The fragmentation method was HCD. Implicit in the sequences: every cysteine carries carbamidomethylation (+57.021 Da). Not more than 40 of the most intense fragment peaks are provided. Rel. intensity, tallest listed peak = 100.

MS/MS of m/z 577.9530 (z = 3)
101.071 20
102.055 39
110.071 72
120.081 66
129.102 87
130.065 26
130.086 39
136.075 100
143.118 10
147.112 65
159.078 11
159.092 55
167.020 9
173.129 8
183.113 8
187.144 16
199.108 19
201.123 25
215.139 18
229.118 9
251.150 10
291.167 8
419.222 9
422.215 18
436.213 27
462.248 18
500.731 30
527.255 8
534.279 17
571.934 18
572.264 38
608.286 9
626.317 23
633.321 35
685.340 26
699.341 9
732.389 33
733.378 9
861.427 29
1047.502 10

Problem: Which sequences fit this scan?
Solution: YDRHLWEVDVQGSK
Assignment confidence: 99%

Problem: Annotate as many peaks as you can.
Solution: 101.07 (imm Q), 102.06 (imm E), 110.07 (imm H), 129.10 (y1-H2O), 130.09 (y1-NH3), 136.08 (imm Y), 147.11 (y1), 159.09 (imm W), 201.12 (int(EV-CO)), 229.12 (int(EV)), 251.15 (int(HL)), 291.17 (y3), 419.22 (y4), 422.22 (y8-H2O^2), 436.21 (b6^2), 500.73 (b7^2), 572.26 (b4), 633.32 (y6), 685.34 (b5), 732.39 (y7), 861.43 (y8), 1047.50 (y9)